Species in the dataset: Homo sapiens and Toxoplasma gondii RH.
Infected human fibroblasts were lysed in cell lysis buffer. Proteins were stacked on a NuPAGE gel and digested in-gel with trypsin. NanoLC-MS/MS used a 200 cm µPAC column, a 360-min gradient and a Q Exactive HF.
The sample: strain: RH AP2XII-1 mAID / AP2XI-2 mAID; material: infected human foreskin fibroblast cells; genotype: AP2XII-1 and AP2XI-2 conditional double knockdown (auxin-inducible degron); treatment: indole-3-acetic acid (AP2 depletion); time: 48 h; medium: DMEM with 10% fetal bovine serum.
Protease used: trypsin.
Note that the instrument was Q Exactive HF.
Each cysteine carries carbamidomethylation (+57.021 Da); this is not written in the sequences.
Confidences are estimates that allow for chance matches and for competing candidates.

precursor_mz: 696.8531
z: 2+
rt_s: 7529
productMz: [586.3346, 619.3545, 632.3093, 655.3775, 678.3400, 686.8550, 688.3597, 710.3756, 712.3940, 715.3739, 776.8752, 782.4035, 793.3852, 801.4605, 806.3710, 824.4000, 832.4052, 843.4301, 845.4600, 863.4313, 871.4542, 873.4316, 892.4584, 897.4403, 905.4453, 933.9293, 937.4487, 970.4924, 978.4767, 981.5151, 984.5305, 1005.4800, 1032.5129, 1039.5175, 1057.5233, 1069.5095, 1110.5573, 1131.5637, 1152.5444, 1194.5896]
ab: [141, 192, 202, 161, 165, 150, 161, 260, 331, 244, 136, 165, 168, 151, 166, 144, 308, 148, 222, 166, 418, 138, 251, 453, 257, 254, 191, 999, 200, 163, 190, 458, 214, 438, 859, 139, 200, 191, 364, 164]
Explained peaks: 793.39 (y7+), 892.46 (y8+), 1039.52 (y9+), 1110.56 (y10+)
Best match: GGPAAFVSSLACQK
Confidence in the match: 0.90
PTMs: only the fixed ones | Elemental formula: C60H97N17O19S | Bonds covered: 4 of 13 | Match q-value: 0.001 | Neutral mass: 1391.692 Da